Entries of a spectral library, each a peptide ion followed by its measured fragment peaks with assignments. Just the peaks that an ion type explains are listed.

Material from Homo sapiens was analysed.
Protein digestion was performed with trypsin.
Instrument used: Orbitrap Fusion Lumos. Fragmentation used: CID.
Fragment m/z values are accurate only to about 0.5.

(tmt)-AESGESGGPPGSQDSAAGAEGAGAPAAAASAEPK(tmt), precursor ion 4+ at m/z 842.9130
* mz:376.32 ab:4 [y1]
* mz:473.40 ab:89 [y2]
* mz:474.38 ab:16 [y2 isotope]
* mz:571.54 ab:20 [y10 2+]
* mz:584.40 ab:5 [y3-H2O]
* mz:602.44 ab:28 [y3]
* mz:603.43 ab:8 [y3 isotope]
* mz:607.09 ab:23 [y11 2+]
* mz:635.66 ab:33 [y12 2+]
* mz:671.09 ab:13 [y13 2+]
* mz:673.48 ab:11 [y4]
* mz:674.51 ab:4 [y4 isotope]
* mz:699.64 ab:38 [y14 2+]
* mz:703.44 ab:9 [b5]
* mz:704.48 ab:3 [b5 isotope]
* mz:760.54 ab:13 [y5]
* mz:761.57 ab:5 [y5 isotope]
* mz:764.25 ab:27 [y15 2+]
* mz:790.48 ab:7 [b6]
* mz:813.63 ab:15 [y6-H2O or b16-H2O 2+]
* mz:828.28 ab:23 [y17 2+]
* mz:831.58 ab:5 [y6]
* mz:847.37 ab:4 [b7]
* mz:858.25 ab:23 [b17 2+]
* mz:863.79 ab:16 [y18 2+]
* mz:886.75 ab:21 [b18 2+]
* mz:904.48 ab:26 [b8]
* mz:905.46 ab:11 [b8 isotope]
* mz:922.22 ab:30 [b19 2+]
* mz:986.76 ab:41 [b20 2+]
* mz:1015.28 ab:27 [b21 2+]
* mz:1041.74 ab:12 [b22-H2O 2+]
* mz:1050.77 ab:100 [b22 2+]
* mz:1079.38 ab:40 [b23 2+]
* mz:1105.85 ab:10 [b24-H2O 2+]
* mz:1114.84 ab:45 [b24 2+]
* mz:1141.69 ab:4 [y10]
* mz:1142.72 ab:3 [y10 isotope]
* mz:1155.51 ab:3 [b11]
* mz:1370.69 ab:3 [b13]
* mz:1643.81 ab:3 [b16]
Confidence in the match: confident

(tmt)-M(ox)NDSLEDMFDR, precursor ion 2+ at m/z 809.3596
* mz:568.32 ab:100 [y4]
* mz:606.31 ab:41 [b3]
* mz:788.29 ab:46 [b5-H2O]
* mz:789.27 ab:25 [b5-H2O isotope]
* mz:800.56 ab:56 [precursor-H2O 2+]
* mz:1012.53 ab:95 [y8]
* mz:1050.52 ab:65 [b7]
* mz:1443.69 ab:42 [b10]
Confidence in the match: confident

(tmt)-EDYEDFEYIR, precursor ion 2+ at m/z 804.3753
* mz:359.21 ab:9 [b1]
* mz:451.31 ab:21 [y3]
* mz:474.24 ab:32 [b2]
* mz:475.34 ab:4 [b2 isotope]
* mz:580.31 ab:4 [y4]
* mz:637.35 ab:6 [b3]
* mz:727.42 ab:100 [y5]
* mz:728.34 ab:4 [y5 isotope]
* mz:766.32 ab:20 [b4]
* mz:795.47 ab:24 [precursor-H2O 2+]
* mz:842.56 ab:11 [y6]
* mz:881.44 ab:93 [b5]
* mz:1028.48 ab:12 [b6]
* mz:1134.61 ab:54 [y8]
* mz:1157.51 ab:38 [b7]
* mz:1249.55 ab:13 [y9]
* mz:1320.64 ab:19 [b8]
* mz:1433.71 ab:16 [b9]
Confidence in the match: confident

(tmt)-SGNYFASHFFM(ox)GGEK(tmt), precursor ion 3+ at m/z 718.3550
* mz:376.33 ab:27 [y1]
* mz:377.33 ab:7 [y1 isotope]
* mz:505.46 ab:9 [y2]
* mz:538.39 ab:44 [b8-H2O 2+]
* mz:547.36 ab:70 [b8 2+]
* mz:562.45 ab:19 [y3]
* mz:612.23 ab:91 [b9-H2O 2+ or b9-NH3 2+]
* mz:619.47 ab:66 [y4]
* mz:620.88 ab:100 [b9 2+]
* mz:642.88 ab:14 [y9 2+]
* mz:651.38 ab:10 [b4]
* mz:694.50 ab:58 [b10 2+]
* mz:766.48 ab:29 [y5]
* mz:767.99 ab:43 [b11 2+]
* mz:798.54 ab:10 [b5]
* mz:869.51 ab:25 [b6]
* mz:889.53 ab:22 [b14 2+]
* mz:913.55 ab:62 [y6]
* mz:914.53 ab:6 [y6 isotope]
* mz:938.53 ab:17 [b7-H2O]
* mz:956.55 ab:40 [b7]
* mz:957.52 ab:6 [b7 isotope]
* mz:1060.61 ab:30 [y7]
* mz:1093.59 ab:17 [b8]
Confidence in the match: confident

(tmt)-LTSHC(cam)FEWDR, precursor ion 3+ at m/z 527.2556
* mz:175.15 ab:11 [y1]
* mz:290.17 ab:4 [y2]
* mz:334.72 ab:39 [b4 2+]
* mz:343.26 ab:31 [b1]
* mz:414.81 ab:74 [b5 2+]
* mz:426.32 ab:2 [b2-H2O]
* mz:444.35 ab:11 [b2]
* mz:447.80 ab:11 [y6-H2O 2+]
* mz:456.77 ab:37 [y6 2+]
* mz:459.27 ab:3 [y3-NH3]
* mz:476.25 ab:33 [y3]
* mz:477.29 ab:3 [y3 isotope]
* mz:488.27 ab:14 [b6 2+]
* mz:503.42 ab:7 [a3]
* mz:513.36 ab:17 [b3-H2O]
* mz:516.32 ab:12 [y7-H2O 2+]
* mz:521.39 ab:30 [precursor-H2O 3+]
* mz:531.40 ab:25 [b3]
* mz:532.41 ab:2 [b3 isotope]
* mz:552.76 ab:37 [b7 2+]
* mz:568.78 ab:2 [y8 2+]
* mz:587.29 ab:4 [y4-H2O]
* mz:605.31 ab:48 [y4]
* mz:606.35 ab:6 [y4 isotope]
* mz:650.44 ab:7 [b4-H2O]
* mz:668.43 ab:61 [b4]
* mz:669.42 ab:6 [b4 isotope]
* mz:703.49 ab:75 [b9 2+]
* mz:752.40 ab:100 [y5]
* mz:753.44 ab:12 [y5 isotope]
* mz:828.45 ab:3 [b5]
* mz:912.43 ab:60 [y6]
* mz:913.41 ab:10 [y6 isotope]
Confidence in the match: confident

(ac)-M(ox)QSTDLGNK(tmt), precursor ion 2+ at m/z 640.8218
* mz:190.09 ab:10 [b1]
* mz:376.33 ab:100 [y1]
* mz:377.39 ab:29 [y1 isotope]
* mz:405.14 ab:11 [b3]
* mz:488.17 ab:26 [b4-H2O]
* mz:490.40 ab:35 [y2]
* mz:506.31 ab:13 [b4]
* mz:530.36 ab:16 [y3-NH3]
* mz:537.49 ab:89 [y8-H2O 2+]
* mz:603.32 ab:18 [b5-H2O]
* mz:621.21 ab:52 [b5]
* mz:660.44 ab:17 [y4]
* mz:717.37 ab:9 [b6-NH3]
* mz:734.39 ab:54 [b6]
* mz:775.50 ab:23 [y5]
* mz:905.37 ab:12 [b8]
* mz:963.65 ab:18 [y7]
Confidence in the match: confident